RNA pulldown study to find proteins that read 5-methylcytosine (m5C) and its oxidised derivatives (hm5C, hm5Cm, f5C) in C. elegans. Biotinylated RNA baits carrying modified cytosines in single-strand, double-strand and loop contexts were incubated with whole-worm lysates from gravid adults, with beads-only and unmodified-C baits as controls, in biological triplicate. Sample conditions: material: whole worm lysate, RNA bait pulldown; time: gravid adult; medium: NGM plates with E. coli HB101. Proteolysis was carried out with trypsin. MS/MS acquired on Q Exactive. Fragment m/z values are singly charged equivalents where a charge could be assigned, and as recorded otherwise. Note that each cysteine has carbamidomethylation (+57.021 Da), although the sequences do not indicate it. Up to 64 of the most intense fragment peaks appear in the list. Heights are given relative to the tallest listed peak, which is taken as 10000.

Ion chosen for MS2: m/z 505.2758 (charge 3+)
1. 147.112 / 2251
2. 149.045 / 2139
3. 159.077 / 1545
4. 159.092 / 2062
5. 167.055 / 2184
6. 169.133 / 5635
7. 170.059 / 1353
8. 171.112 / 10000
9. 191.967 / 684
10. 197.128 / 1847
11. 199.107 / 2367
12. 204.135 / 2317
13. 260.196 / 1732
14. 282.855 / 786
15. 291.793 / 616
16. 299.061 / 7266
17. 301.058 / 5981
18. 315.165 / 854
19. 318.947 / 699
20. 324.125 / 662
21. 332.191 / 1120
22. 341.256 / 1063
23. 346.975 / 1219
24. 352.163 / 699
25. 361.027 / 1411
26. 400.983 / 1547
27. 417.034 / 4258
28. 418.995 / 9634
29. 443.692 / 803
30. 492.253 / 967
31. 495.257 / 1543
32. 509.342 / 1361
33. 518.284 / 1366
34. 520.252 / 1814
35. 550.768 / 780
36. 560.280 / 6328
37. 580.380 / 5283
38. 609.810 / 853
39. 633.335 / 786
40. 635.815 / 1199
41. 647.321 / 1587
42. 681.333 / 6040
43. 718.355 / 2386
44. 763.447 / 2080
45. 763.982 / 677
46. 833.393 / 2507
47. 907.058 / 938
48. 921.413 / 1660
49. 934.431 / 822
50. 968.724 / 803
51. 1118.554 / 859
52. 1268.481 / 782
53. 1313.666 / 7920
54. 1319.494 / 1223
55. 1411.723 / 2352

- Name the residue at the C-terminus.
  K, lysine.

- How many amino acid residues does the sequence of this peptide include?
  A total of 14 residues.

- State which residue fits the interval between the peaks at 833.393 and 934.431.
  The observed gap, 101.038, agrees with the residue mass of threonine (T), 101.048.

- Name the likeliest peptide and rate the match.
  KLVPAATDAEEELK (very strong)

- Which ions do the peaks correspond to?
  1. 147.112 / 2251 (y1)
2. 149.045 / 2139 (?)
3. 159.077 / 1545 (?)
4. 159.092 / 2062 (?)
5. 167.055 / 2184 (?)
6. 169.133 / 5635 (?)
7. 170.059 / 1353 (?)
8. 171.112 / 10000 (?)
9. 191.967 / 684 (?)
10. 197.128 / 1847 (?)
11. 199.107 / 2367 (?)
12. 204.135 / 2317 (?)
13. 260.196 / 1732 (y2)
14. 282.855 / 786 (?)
15. 291.793 / 616 (?)
16. 299.061 / 7266 (?)
17. 301.058 / 5981 (?)
18. 315.165 / 854 (?)
19. 318.947 / 699 (?)
20. 324.125 / 662 (?)
21. 332.191 / 1120 (?)
22. 341.256 / 1063 (b3)
23. 346.975 / 1219 (?)
24. 352.163 / 699 (?)
25. 361.027 / 1411 (?)
26. 400.983 / 1547 (?)
27. 417.034 / 4258 (?)
28. 418.995 / 9634 (?)
29. 443.692 / 803 (?)
30. 492.253 / 967 (?)
31. 495.257 / 1543 (?)
32. 509.342 / 1361 (b5)
33. 518.284 / 1366 (y4)
34. 520.252 / 1814 (?)
35. 550.768 / 780 (?)
36. 560.280 / 6328 (?)
37. 580.380 / 5283 (b6)
38. 609.810 / 853 (?)
39. 633.335 / 786 (?)
40. 635.815 / 1199 (?)
41. 647.321 / 1587 (y5)
42. 681.333 / 6040 (?)
43. 718.355 / 2386 (y6)
44. 763.447 / 2080 (?)
45. 763.982 / 677 (?)
46. 833.393 / 2507 (y7)
47. 907.058 / 938 (?)
48. 921.413 / 1660 (?)
49. 934.431 / 822 (y8)
50. 968.724 / 803 (?)
51. 1118.554 / 859 (?)
52. 1268.481 / 782 (?)
53. 1313.666 / 7920 (?)
54. 1319.494 / 1223 (?)
55. 1411.723 / 2352 (?)

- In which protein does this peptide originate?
  AT-rich interactive domain-containing protein arid-1 (arid-1, A0A0K3AXH1), residues 717 to 730.

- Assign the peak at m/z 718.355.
  The identity of the m/z 718.355 peak is y6: the last 6 residues (AEEELK), charge 1+.